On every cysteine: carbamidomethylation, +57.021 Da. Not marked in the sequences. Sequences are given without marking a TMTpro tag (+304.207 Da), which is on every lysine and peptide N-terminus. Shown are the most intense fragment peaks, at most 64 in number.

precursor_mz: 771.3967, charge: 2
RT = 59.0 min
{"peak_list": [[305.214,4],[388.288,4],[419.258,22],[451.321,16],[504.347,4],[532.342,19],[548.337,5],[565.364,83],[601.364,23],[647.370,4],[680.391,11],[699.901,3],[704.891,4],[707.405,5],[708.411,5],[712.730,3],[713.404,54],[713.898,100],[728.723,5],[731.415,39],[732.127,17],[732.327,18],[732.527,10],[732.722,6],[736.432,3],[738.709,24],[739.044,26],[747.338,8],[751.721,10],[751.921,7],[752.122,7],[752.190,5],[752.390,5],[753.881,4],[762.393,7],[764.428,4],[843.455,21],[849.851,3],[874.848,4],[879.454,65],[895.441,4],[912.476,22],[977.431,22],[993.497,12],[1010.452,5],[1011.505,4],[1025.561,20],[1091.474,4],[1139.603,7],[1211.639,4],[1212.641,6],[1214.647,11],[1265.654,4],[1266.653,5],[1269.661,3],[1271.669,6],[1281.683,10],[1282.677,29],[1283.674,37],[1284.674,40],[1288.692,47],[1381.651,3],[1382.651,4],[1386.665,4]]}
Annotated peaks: y1 = 451.321, y2 = 565.364, y3 = 680.391, y4 = 843.455, y5 = 1010.452, b1 = 419.258, b2 = 532.342, b5 = 977.431, b6 = 1091.474, y2-NH3 = 548.337, y5-H3PO4 = 912.476, y6-H3PO4 = 1025.561, b3-H3PO4 = 601.364, b4-H3PO4 = 764.428, b5-H3PO4 = 879.454, b6-H3PO4 = 993.497, a2 = 504.347, p-H2O++ = 762.393, tag ion = 305.214
Suggested sequence: NLS[Phospho]YDNK (0.50) / NIS[Phospho]YDNK (0.50)
Mass alone cannot separate the I and L versions.

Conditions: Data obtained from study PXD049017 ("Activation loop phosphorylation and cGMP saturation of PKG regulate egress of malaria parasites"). The sample was prepared from Plasmodium falciparum 3D7. Sample details: strain: 3D7; material: schizonts; treatment: compound 2 for 2 h then washout for 15 min; extract: phosphopeptides (SMOAC TiO2 and Fe-NTA), high pH reversed-phase fraction; tmt mix: PKG-GFP control, pkg T695A and pkg T695E lines (rapamycin treated), 3 biological x 2 technical replicates; fraction: 4. Digestion protease: trypsin. Mass spectrometer: Orbitrap Eclipse. Fragmentation method: CID.